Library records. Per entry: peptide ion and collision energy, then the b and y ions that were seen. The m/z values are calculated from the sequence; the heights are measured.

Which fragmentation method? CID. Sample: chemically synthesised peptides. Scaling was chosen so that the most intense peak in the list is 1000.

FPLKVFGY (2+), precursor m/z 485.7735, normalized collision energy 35
m/z:182.081 | height:70 | assignment:y1
m/z:239.103 | height:70 | assignment:y2
m/z:245.128 | height:100 | assignment:b2
m/z:293.192 | height:70 | assignment:b5(2+)
m/z:358.213 | height:40 | assignment:b3
m/z:363.713 | height:20 | assignment:y6(2+)
m/z:386.171 | height:50 | assignment:y3
m/z:395.237 | height:60 | assignment:b7(2+)
m/z:412.239 | height:1000 | assignment:y7(2+)
m/z:585.376 | height:40 | assignment:b5
m/z:613.334 | height:80 | assignment:y5
m/z:726.419 | height:320 | assignment:y6
m/z:732.444 | height:100 | assignment:b6
m/z:789.466 | height:80 | assignment:b7
m/z:823.471 | height:100 | assignment:y7

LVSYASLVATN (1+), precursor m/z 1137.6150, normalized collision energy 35
m/z:534.292 | height:41 | assignment:b5
m/z:604.330 | height:68 | assignment:y6
m/z:621.324 | height:123 | assignment:b6
m/z:675.367 | height:82 | assignment:y7
m/z:734.408 | height:521 | assignment:b7
m/z:833.477 | height:1000 | assignment:b8
m/z:838.430 | height:55 | assignment:y8
m/z:904.514 | height:781 | assignment:b9
m/z:925.463 | height:96 | assignment:y9
m/z:1005.562 | height:849 | assignment:b10

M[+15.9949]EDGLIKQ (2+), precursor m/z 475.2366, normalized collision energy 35
m/z:147.076 | height:309 | assignment:y1
m/z:275.171 | height:1000 | assignment:y2
m/z:277.085 | height:202 | assignment:b2
m/z:388.255 | height:404 | assignment:y3
m/z:392.112 | height:170 | assignment:b3
m/z:401.719 | height:21 | assignment:y7(2+)
m/z:449.134 | height:64 | assignment:b4
m/z:501.340 | height:53 | assignment:y4
m/z:558.361 | height:223 | assignment:y5
m/z:562.218 | height:277 | assignment:b5
m/z:673.388 | height:468 | assignment:y6
m/z:675.302 | height:925 | assignment:b6
m/z:802.430 | height:43 | assignment:y7
m/z:803.397 | height:489 | assignment:b7

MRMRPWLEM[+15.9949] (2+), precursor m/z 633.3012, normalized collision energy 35
m/z:486.257 | height:111 | assignment:b7(2+)
m/z:550.778 | height:1000 | assignment:b8(2+)
m/z:575.290 | height:222 | assignment:b4
m/z:691.312 | height:222 | assignment:y5

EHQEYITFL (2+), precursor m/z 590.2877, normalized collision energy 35
m/z:279.170 | height:492 | assignment:y2
m/z:380.218 | height:444 | assignment:y3
m/z:451.206 | height:48 | assignment:b7(2+)
m/z:493.302 | height:190 | assignment:y4
m/z:524.210 | height:63 | assignment:b4
m/z:524.740 | height:1000 | assignment:b8(2+)
m/z:656.365 | height:32 | assignment:y5
m/z:687.273 | height:206 | assignment:b5
m/z:800.357 | height:905 | assignment:b6
m/z:901.405 | height:571 | assignment:b7
m/z:1048.473 | height:190 | assignment:b8

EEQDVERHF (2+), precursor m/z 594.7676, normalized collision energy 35
m/z:259.092 | height:40 | assignment:b2
m/z:294.648 | height:30 | assignment:y4(2+)
m/z:303.145 | height:140 | assignment:y2
m/z:344.182 | height:50 | assignment:y5(2+)
m/z:387.151 | height:20 | assignment:b3
m/z:401.696 | height:40 | assignment:y6(2+)
m/z:459.246 | height:390 | assignment:y3
m/z:465.725 | height:430 | assignment:y7(2+)
m/z:502.178 | height:80 | assignment:b4
m/z:512.228 | height:1000 | assignment:b8(2+)
m/z:530.246 | height:190 | assignment:y8(2+)
m/z:588.289 | height:330 | assignment:y4
m/z:601.246 | height:10 | assignment:b5
m/z:687.357 | height:370 | assignment:y5
m/z:730.289 | height:50 | assignment:b6
m/z:802.384 | height:280 | assignment:y6
m/z:886.390 | height:220 | assignment:b7
m/z:930.443 | height:110 | assignment:y7
m/z:1023.449 | height:50 | assignment:b8

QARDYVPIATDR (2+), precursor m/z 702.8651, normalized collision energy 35
m/z:356.204 | height:67 | assignment:b3
m/z:462.231 | height:133 | assignment:y4
m/z:471.231 | height:267 | assignment:b4
m/z:603.317 | height:133 | assignment:y10(2+)
m/z:638.836 | height:267 | assignment:y11(2+)
m/z:672.367 | height:1000 | assignment:y6
m/z:733.363 | height:333 | assignment:b6
m/z:771.436 | height:133 | assignment:y7
m/z:934.499 | height:467 | assignment:y8
m/z:943.500 | height:200 | assignment:b8
m/z:1014.537 | height:133 | assignment:b9
m/z:1049.526 | height:400 | assignment:y9
m/z:1230.611 | height:667 | assignment:b11
m/z:1276.664 | height:67 | assignment:y11

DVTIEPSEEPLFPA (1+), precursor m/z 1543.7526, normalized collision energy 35
m/z:544.313 | height:40 | assignment:y5
m/z:558.277 | height:10 | assignment:b5
m/z:655.330 | height:20 | assignment:b6
m/z:673.356 | height:20 | assignment:y6
m/z:986.483 | height:130 | assignment:y9
m/z:1000.447 | height:110 | assignment:b9
m/z:1097.500 | height:20 | assignment:b10
m/z:1115.526 | height:50 | assignment:y10
m/z:1210.584 | height:70 | assignment:b11
m/z:1228.610 | height:30 | assignment:y11
m/z:1329.657 | height:40 | assignment:y12
m/z:1357.652 | height:1000 | assignment:b12
m/z:1454.705 | height:10 | assignment:b13

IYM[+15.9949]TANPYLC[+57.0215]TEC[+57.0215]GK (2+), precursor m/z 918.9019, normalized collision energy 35
m/z:364.165 | height:50 | assignment:y3
m/z:424.190 | height:50 | assignment:b3
m/z:434.189 | height:20 | assignment:y7(2+)
m/z:493.208 | height:30 | assignment:y4
m/z:525.238 | height:40 | assignment:b4
m/z:594.255 | height:110 | assignment:y5
m/z:596.275 | height:130 | assignment:b5
m/z:710.318 | height:290 | assignment:b6
m/z:754.286 | height:280 | assignment:y6
m/z:780.828 | height:230 | assignment:y13(2+)
m/z:807.371 | height:30 | assignment:b7
m/z:862.360 | height:30 | assignment:y14(2+)
m/z:867.370 | height:150 | assignment:y7
m/z:970.434 | height:50 | assignment:b8
m/z:1030.433 | height:50 | assignment:y8
m/z:1083.518 | height:120 | assignment:b9
m/z:1127.486 | height:1000 | assignment:y9
m/z:1241.529 | height:590 | assignment:y10
m/z:1243.549 | height:130 | assignment:b10
m/z:1312.566 | height:80 | assignment:y11
m/z:1344.596 | height:20 | assignment:b11
m/z:1413.614 | height:100 | assignment:y12
m/z:1473.639 | height:30 | assignment:b12
m/z:1633.670 | height:20 | assignment:b13

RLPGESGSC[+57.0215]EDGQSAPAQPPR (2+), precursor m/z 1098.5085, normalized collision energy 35
m/z:369.224 | height:20 | assignment:y3
m/z:497.283 | height:10 | assignment:y4
m/z:553.309 | height:60 | assignment:b5
m/z:665.373 | height:60 | assignment:y6
m/z:736.410 | height:30 | assignment:y7
m/z:823.442 | height:30 | assignment:y8
m/z:951.501 | height:10 | assignment:y9
m/z:1008.522 | height:1000 | assignment:y10
m/z:1011.453 | height:10 | assignment:b20(2+)
m/z:1020.458 | height:10 | assignment:y20(2+)
m/z:1073.468 | height:80 | assignment:b10
m/z:1123.549 | height:70 | assignment:y11
m/z:1188.495 | height:820 | assignment:b11
m/z:1412.622 | height:10 | assignment:y13
m/z:1460.607 | height:20 | assignment:b14
m/z:1531.644 | height:50 | assignment:b15
m/z:1556.676 | height:20 | assignment:y15
m/z:1643.708 | height:50 | assignment:y16
m/z:1699.734 | height:10 | assignment:b17
m/z:1827.793 | height:70 | assignment:b18
m/z:1829.772 | height:20 | assignment:y18
m/z:1926.825 | height:40 | assignment:y19

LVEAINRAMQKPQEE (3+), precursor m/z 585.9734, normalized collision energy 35
m/z:213.160 | height:60 | assignment:b2
m/z:342.202 | height:20 | assignment:b3
m/z:413.239 | height:20 | assignment:b4
m/z:434.256 | height:20 | assignment:b8(2+)
m/z:499.776 | height:20 | assignment:b9(2+)
m/z:502.214 | height:10 | assignment:y4
m/z:526.324 | height:20 | assignment:b5
m/z:558.777 | height:20 | assignment:y9(2+)
m/z:615.798 | height:40 | assignment:y10(2+)
m/z:630.309 | height:20 | assignment:y5
m/z:672.340 | height:100 | assignment:y11(2+)
m/z:707.859 | height:150 | assignment:y12(2+)
m/z:740.409 | height:30 | assignment:b13(2+)
m/z:758.368 | height:30 | assignment:y6
m/z:772.380 | height:1000 | assignment:y13(2+)
m/z:804.930 | height:50 | assignment:b14(2+)
m/z:821.914 | height:40 | assignment:y14(2+)
m/z:867.505 | height:10 | assignment:b8
m/z:889.408 | height:10 | assignment:y7

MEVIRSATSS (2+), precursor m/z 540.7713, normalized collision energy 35
m/z:193.082 | height:119 | assignment:y2
m/z:261.090 | height:536 | assignment:b2
m/z:294.130 | height:119 | assignment:y3
m/z:315.176 | height:24 | assignment:b5(2+)
m/z:360.159 | height:310 | assignment:b3
m/z:361.196 | height:71 | assignment:y7(2+)
m/z:365.167 | height:48 | assignment:y4
m/z:394.210 | height:60 | assignment:b7(2+)
m/z:410.730 | height:83 | assignment:y8(2+)
m/z:452.199 | height:155 | assignment:y5
m/z:473.243 | height:167 | assignment:b4
m/z:475.251 | height:107 | assignment:y9(2+)
m/z:488.250 | height:571 | assignment:b9(2+)
m/z:608.300 | height:440 | assignment:y6
m/z:629.344 | height:238 | assignment:b5
m/z:716.376 | height:83 | assignment:b6
m/z:721.384 | height:512 | assignment:y7
m/z:787.413 | height:464 | assignment:b7
m/z:820.452 | height:1000 | assignment:y8
m/z:888.461 | height:536 | assignment:b8
m/z:949.495 | height:131 | assignment:y9
m/z:975.493 | height:48 | assignment:b9